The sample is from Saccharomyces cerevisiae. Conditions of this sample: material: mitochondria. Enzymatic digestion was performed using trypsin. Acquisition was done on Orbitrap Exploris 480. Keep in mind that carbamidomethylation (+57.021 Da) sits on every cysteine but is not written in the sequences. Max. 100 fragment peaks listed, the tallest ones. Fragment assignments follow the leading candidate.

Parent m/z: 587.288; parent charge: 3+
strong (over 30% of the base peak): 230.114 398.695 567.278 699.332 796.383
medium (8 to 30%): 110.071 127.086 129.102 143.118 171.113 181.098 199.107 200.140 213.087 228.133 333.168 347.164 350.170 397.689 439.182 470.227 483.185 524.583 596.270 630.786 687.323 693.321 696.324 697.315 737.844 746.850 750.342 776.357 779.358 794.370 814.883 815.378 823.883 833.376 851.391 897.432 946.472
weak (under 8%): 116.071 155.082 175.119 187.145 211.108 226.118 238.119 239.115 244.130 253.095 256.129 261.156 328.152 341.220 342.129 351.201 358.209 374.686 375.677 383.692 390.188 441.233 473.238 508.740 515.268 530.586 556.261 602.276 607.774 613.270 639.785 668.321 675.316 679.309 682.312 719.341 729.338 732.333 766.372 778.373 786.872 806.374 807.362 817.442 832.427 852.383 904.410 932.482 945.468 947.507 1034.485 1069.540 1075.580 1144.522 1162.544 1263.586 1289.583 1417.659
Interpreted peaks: 230.114 (y2 +PN) | 358.209 (y3 +K) | 473.238 (y4 +D) | 602.276 (y5 +E) | 699.332 (y6 +P) | 350.170 (y6^2) | 796.383 (y7 +P) | 398.695 (y7^2) | 897.432 (y8 +T) | 1034.485 (y9 +H) | 639.785 (y11^2 +ED) | 696.324 (y12^2 +L) | 746.850 (y13^2 +T) | 530.586 (y14^3 +P) | 823.883 (y15^2 +G) | 171.113 (b2 +LG) | 213.087 (y2-17) | 778.373 (y7-18) | 779.358 (y7-17) | 508.740 (y9-18^2) | 687.323 (y12-18^2) | 737.844 (y13-18^2) | 814.883 (y15-18^2) | 815.378 (y15-17^2) | 351.201 (b4-18) | 946.472 (b9-18) | 143.118 (a2) | 127.086 (int. GP-28) | 155.082 (int. GP) | 181.098 (int. PT-18) | 199.107 (int. PT) | 238.119 (int. GPT-18) | 239.115 (int. HT) | 244.130 (int. DK) | 253.095 (int. DH) | 256.129 (int. GPT) | 342.129 (int. PED) | 439.182 (int. PPED) | 441.233 (int. PTLE) | 470.227 (int. PEDK) | 483.185 (int. EDHT) | 556.261 (int. PTLED) | 567.278 (int. PPEDK) | 693.321 (int. PTLEDH) | 110.071 (imm(H))
Proposed sequence: LGPTLEDHTPPEDKPN, 0.99
Mods: none
Elemental formula: C76H118N20O28
Calculated mass: 1758.8424 Da
Intensity explained: 64%
Precursor neutral mass: 1758.842 Da
Specificity: one end was not made by the enzyme
Residues the ladder does not order: E6-D7, P15-N16